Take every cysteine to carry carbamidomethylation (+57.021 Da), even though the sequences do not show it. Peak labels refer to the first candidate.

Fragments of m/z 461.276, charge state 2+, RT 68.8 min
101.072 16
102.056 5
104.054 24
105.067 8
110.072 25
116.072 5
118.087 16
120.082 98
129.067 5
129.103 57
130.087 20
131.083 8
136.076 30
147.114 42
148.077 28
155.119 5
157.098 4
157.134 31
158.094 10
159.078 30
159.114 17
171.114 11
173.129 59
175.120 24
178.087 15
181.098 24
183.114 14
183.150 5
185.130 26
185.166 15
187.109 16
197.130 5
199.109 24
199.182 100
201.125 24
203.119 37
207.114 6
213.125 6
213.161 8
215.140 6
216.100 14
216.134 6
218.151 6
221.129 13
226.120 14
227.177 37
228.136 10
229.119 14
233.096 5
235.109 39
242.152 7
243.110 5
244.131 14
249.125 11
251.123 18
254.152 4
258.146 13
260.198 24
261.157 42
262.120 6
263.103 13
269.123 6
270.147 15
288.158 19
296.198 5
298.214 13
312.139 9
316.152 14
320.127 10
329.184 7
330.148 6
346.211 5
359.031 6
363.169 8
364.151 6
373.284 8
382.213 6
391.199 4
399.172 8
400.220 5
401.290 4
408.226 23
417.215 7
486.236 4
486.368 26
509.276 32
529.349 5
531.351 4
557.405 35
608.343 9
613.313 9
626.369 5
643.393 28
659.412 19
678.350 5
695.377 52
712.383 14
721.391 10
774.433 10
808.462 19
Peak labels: {"y1": 147.114, "y2": 261.157, "y3": 408.226, "y4": 509.276, "y5": 608.343, "y6": 695.377, "y7": 808.462, "b2": 227.177, "y1-H2O": 129.103, "y1-NH3": 130.087, "y2-NH3": 244.131, "y3-NH3": 391.199, "y6-NH3": 678.350, "b3-H2O": 296.198, "a2": 199.182, "int SVT-H2O": 270.147, "int SVT": 288.158, "int TFN": 363.169, "imm(F)": 120.082}
Best candidate: ILSVTFNK
ID confidence: very high
Modified residues: none
Calculated mass: 920.5331 Da
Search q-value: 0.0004
Taxon: Candida albicans
Observed mass: 920.537 Da

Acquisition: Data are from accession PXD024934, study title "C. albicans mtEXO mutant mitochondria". The origin of the sample is Candida albicans. Sample details: material: isolated mitochondria; extract: FASP trypsin digest. Digest: trypsin. MS instrument: LTQ Orbitrap Elite | fragmentation: HCD.